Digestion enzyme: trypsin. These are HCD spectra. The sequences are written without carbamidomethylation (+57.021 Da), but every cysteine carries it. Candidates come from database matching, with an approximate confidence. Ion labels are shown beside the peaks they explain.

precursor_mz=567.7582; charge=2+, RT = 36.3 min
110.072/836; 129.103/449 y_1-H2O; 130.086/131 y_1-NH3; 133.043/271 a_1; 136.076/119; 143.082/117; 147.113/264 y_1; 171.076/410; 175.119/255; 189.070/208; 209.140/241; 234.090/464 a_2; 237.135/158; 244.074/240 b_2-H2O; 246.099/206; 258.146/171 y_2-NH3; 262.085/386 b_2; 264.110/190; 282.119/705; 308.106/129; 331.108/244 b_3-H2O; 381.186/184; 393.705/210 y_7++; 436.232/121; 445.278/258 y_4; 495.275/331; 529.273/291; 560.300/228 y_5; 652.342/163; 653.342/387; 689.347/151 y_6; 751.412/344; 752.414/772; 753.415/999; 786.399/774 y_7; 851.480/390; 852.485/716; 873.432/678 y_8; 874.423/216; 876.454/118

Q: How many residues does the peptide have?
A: Length: 10 residues.

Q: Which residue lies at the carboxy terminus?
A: Residue: lysine (K).

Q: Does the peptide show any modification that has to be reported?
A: No modifications to list.

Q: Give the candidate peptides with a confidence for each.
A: CTSPEDGLQK
Conf.: high, 99%

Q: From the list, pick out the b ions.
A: b2.

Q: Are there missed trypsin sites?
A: None were missed.

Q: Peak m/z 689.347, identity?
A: That's y_6 at m/z 689.347, in other words the last 6 residues (EDGLQK), charge 1+.